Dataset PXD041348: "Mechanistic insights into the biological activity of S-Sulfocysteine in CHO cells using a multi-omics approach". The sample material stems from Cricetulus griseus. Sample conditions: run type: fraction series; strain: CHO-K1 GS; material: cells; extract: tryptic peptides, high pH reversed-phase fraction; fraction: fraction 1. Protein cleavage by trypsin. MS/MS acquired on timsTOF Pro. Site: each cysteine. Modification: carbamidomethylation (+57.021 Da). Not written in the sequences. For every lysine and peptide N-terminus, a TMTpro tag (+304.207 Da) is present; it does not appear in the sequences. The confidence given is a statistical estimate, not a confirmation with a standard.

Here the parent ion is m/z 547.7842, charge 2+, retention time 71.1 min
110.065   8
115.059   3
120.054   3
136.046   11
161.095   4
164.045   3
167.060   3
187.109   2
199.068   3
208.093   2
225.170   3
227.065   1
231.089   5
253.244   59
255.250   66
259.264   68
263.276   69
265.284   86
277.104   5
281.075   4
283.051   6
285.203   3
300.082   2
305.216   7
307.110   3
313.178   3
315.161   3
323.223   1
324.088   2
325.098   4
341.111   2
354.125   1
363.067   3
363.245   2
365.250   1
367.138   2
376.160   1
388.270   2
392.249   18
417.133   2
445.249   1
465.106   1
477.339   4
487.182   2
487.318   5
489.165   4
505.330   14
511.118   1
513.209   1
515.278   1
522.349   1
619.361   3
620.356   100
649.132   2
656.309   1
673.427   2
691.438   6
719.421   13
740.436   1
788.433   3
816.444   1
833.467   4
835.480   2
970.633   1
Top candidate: SLDVNQD (probable)
Molecular formula: C39[13C]7H76N10[15N]2O18
Monoisotopic mass: 1093.5576 Da
Explained intensity: 26%
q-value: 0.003
Measured neutral mass: 1093.554 Da
Stretches of unproven order: Q6-D7
Matched peaks:
110.065   8 (unknown)
115.059   3 (unknown)
120.054   3 (unknown)
136.046   11 (unknown)
161.095   4 (unknown)
164.045   3 (unknown)
167.060   3 (unknown)
187.109   2 (unknown)
199.068   3 (unknown)
208.093   2 (unknown)
225.170   3 (unknown)
227.065   1 (unknown)
231.089   5 (unknown)
253.244   59 (unknown)
255.250   66 (unknown)
259.264   68 (unknown)
263.276   69 (unknown)
265.284   86 (unknown)
277.104   5 (unknown)
281.075   4 (unknown)
283.051   6 (unknown)
285.203   3 (unknown)
300.082   2 (unknown)
305.216   7 (whole tag)
307.110   3 (unknown)
313.178   3 (unknown)
315.161   3 (unknown)
323.223   1 (unknown)
324.088   2 (unknown)
325.098   4 (unknown)
341.111   2 (unknown)
354.125   1 (unknown)
363.067   3 (unknown)
363.245   2 (unknown)
365.250   1 (unknown)
367.138   2 (unknown)
376.160   1 (unknown)
388.270   2 (unknown)
392.249   18 (b1)
417.133   2 (unknown)
445.249   1 (unknown)
465.106   1 (unknown)
477.339   4 (a2)
487.182   2 (unknown)
487.318   5 (b2-H2O)
489.165   4 (unknown)
505.330   14 (b2)
511.118   1 (unknown)
513.209   1 (unknown)
515.278   1 (unknown)
522.349   1 (unknown)
619.361   3 (unknown)
620.356   100 (b3)
649.132   2 (unknown)
656.309   1 (unknown)
673.427   2 (unknown)
691.438   6 (unknown)
719.421   13 (b4)
740.436   1 (unknown)
788.433   3 (unknown)
816.444   1 (b5-NH3)
833.467   4 (b5)
835.480   2 (unknown)
970.633   1 (unknown)